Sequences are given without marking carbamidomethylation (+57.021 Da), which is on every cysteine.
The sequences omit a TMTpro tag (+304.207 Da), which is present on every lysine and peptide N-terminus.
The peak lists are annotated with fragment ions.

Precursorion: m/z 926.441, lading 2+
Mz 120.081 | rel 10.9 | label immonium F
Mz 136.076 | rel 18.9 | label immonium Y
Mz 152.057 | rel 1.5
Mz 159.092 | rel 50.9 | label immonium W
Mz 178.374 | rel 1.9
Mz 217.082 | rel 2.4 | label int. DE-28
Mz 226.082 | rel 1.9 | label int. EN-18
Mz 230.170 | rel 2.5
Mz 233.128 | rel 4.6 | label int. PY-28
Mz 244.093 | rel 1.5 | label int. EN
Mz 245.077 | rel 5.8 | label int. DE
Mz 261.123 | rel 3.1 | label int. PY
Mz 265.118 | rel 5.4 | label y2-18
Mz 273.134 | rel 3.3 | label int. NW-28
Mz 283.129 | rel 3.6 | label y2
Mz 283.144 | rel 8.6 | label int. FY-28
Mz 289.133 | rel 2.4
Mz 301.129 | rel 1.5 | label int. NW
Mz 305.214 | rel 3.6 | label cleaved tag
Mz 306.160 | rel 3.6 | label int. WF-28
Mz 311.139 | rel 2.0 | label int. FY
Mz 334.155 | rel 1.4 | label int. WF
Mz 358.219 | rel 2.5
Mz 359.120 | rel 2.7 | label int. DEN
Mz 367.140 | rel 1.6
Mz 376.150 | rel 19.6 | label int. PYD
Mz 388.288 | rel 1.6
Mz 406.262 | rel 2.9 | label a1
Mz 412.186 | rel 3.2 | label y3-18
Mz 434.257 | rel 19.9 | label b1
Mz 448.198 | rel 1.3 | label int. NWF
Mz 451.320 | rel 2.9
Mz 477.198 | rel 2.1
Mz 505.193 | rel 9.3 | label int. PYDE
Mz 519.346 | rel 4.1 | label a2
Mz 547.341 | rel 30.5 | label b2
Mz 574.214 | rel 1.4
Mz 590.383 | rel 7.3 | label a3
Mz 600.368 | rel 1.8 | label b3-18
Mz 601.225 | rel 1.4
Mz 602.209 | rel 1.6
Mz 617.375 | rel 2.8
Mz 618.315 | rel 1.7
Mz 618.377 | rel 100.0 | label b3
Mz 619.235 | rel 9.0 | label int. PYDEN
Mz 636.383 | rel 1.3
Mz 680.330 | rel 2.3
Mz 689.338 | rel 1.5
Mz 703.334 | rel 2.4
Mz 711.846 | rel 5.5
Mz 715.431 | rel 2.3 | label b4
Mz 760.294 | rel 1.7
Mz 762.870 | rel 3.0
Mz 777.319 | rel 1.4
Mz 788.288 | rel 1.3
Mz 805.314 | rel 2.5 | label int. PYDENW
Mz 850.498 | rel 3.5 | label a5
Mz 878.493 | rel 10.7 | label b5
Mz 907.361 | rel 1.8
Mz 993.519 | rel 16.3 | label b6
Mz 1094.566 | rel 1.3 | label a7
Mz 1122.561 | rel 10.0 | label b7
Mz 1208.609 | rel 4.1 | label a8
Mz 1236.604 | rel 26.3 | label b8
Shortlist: {"ELAPYDENWFYT": "very strong, 99%"}
Chemical formula: C82[13C]7H119N15[15N]2O26
Calculated monoisotopic mass: 1850.8688 Da
Intensity explained: 89%
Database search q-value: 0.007
Protein: Small ribosomal subunit protein eS19 (Rps19, Q9CZX8)
Observed mass: 1850.867 Da
Order taken from the database: W9-F10, Y11-T12

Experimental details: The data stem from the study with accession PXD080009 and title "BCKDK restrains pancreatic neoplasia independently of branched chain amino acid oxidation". Sample: Mus musculus. Experimental condition: material: pancreas tissue; extract: phosphopeptide enrichment (Fe-NTA). Digestion was done with trypsin. Acquisition details: instrument Orbitrap Fusion Lumos, fragmentation HCD.